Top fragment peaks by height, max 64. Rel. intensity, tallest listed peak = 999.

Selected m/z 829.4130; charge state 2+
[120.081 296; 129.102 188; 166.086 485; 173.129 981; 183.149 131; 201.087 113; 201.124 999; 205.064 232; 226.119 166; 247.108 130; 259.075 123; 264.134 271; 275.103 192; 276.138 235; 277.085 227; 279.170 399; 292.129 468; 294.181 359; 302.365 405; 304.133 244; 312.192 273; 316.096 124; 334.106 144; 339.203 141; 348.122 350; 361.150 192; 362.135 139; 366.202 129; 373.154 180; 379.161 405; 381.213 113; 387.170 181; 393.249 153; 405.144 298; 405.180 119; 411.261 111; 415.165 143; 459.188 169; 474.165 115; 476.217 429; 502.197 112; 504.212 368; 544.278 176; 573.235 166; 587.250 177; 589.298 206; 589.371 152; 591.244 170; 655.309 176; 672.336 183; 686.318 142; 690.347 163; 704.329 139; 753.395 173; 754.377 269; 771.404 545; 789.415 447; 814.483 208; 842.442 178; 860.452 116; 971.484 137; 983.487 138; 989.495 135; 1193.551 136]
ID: QYSPLTVAEM[Oxidation]GVSLF [confident, 99%]
Precursor error: +2.7 ppm; Share of listed intensity explained: 50%; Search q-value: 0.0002; Protein: ATP synthase subunit alpha 2 (atpA2, Q5ZR99); Measured neutral mass: 1656.811 Da; Stretches of unproven order: Q1-Y2, M10-G11
Peaks accounted for:
[120.081 296 = imm. F; 129.102 188 = none; 166.086 485 = y1; 173.129 981 = none; 183.149 131 = none; 201.087 113 = none; 201.124 999 = none; 205.064 232 = none; 226.119 166 = none; 247.108 130 = none; 259.075 123 = none; 264.134 271 = a2; 275.103 192 = b2-NH3; 276.138 235 = none; 277.085 227 = none; 279.170 399 = y2; 292.129 468 = b2; 294.181 359 = int PLT-H2O; 302.365 405 = none; 304.133 244 = int M[Oxidation]GV; 312.192 273 = int PLT; 316.096 124 = int EM[Oxidation]G-H2O; 334.106 144 = int EM[Oxidation]G; 339.203 141 = none; 348.122 350 = int AEM[Oxidation]; 361.150 192 = b3-H2O; 362.135 139 = b3-NH3; 366.202 129 = y3; 373.154 180 = none; 379.161 405 = b3; 381.213 113 = none; 387.170 181 = none; 393.249 153 = none; 405.144 298 = int AEM[Oxidation]G; 405.180 119 = none; 411.261 111 = int PLTV; 415.165 143 = none; 459.188 169 = b4-NH3; 474.165 115 = none; 476.217 429 = b4; 502.197 112 = none; 504.212 368 = none; 544.278 176 = none; 573.235 166 = none; 587.250 177 = none; 589.298 206 = b5; 589.371 152 = none; 591.244 170 = none; 655.309 176 = none; 672.336 183 = b6-H2O; 686.318 142 = none; 690.347 163 = b6; 704.329 139 = none; 753.395 173 = none; 754.377 269 = none; 771.404 545 = b7-H2O; 789.415 447 = b7; 814.483 208 = none; 842.442 178 = b8-H2O; 860.452 116 = b8; 971.484 137 = b9-H2O; 983.487 138 = none; 989.495 135 = b9; 1193.551 136 = b11]

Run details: Organism: Legionella pneumophila. Cleaved with trypsin. Setup: Q Exactive, HCD.